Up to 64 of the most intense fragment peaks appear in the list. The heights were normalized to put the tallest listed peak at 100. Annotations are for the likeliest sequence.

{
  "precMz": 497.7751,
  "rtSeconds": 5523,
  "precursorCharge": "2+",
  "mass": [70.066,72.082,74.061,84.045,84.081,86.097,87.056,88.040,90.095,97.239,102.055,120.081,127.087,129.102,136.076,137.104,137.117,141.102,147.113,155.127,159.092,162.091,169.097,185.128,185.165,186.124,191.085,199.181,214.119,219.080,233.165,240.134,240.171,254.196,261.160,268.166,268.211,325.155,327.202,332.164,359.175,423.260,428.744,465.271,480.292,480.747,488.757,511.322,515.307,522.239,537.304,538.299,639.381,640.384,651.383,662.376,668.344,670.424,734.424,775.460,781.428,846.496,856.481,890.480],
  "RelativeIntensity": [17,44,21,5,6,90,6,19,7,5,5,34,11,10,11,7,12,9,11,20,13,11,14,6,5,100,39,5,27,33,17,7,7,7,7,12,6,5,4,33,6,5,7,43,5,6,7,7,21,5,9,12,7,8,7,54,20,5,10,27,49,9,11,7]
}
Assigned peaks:
a(2)	186.124
immonium L/I	86.097
y(6)	781.428
immonium V	72.082
b(2)	214.119
y(5)	668.344
immonium Y	136.076
y(1)	147.113
y(1)-H2O	129.102
y(4)	537.304
immonium K-NH3	84.081
LMN internal	359.175
a(1)	87.056
LMNY internal	522.239
y(3)	423.260
b(3)	327.202
Sequences that fit:
#1 NVLMNYLK (secure)
Molecular formula: C45H75N11O12S; Precursor mass error: +3.9 ppm; Explained intensity: 38%; Protein: Mitochondrial-processing peptidase subunit alpha (Mppa, Q7K3W2); Species: Drosophila melanogaster; Observed mass: 993.536 Da; Order taken from the database: N1-V2, Y6-L7

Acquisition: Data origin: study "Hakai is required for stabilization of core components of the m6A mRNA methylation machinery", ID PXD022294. The biological material was derived from Drosophila melanogaster. Conditions of this sample: strain: S2R+; material: cells; silac mix: Hakai knockdown (heavy) vs lacZ control knockdown (light), forward. Protease used: trypsin. Data were collected with HCD fragmentation on Q Exactive Plus.